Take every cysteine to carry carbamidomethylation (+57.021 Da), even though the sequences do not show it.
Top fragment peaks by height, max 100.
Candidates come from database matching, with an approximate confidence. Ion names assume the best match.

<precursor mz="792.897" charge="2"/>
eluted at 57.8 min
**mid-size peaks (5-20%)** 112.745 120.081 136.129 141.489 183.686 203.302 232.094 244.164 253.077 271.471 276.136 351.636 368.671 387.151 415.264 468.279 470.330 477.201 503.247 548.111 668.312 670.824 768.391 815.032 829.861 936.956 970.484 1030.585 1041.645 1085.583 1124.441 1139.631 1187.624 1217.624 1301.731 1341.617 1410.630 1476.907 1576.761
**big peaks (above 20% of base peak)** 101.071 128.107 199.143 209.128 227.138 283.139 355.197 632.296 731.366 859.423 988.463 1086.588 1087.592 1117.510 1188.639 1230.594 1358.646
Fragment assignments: 101.071 Q immonium, 128.107 a1, 199.143 a2, 209.128 b2-H2O, 227.138 b2, 355.197 b3, 387.151 internal EEQ, 468.279 b4, 632.296 y5, 670.824 y11-H2O^2, 731.366 y6, 859.423 y7, 988.463 y8, 1117.510 y9, 1230.594 y10, 1341.617 y11-NH3, 1358.646 y11
Top hit: (ac)-IAQLEEQVEQEAR [99%]
Elemental formula: C66H109N19O26 | Theoretical neutral mass: 1583.7791 Da | Matched intensity: 62% | Bond coverage: 7 of 12 | From protein: Myosin-11 (MYH11, P35749) | Protein positions: 1823-1835 | Organism: Homo sapiens | Measured neutral mass: 1583.779 Da | Order taken from the database: I1-A2, E9-R13

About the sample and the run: Organism: Homo sapiens. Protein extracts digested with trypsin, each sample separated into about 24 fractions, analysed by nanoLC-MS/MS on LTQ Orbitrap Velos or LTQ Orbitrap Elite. The sample was digested using trypsin. How were the ions fragmented? By HCD.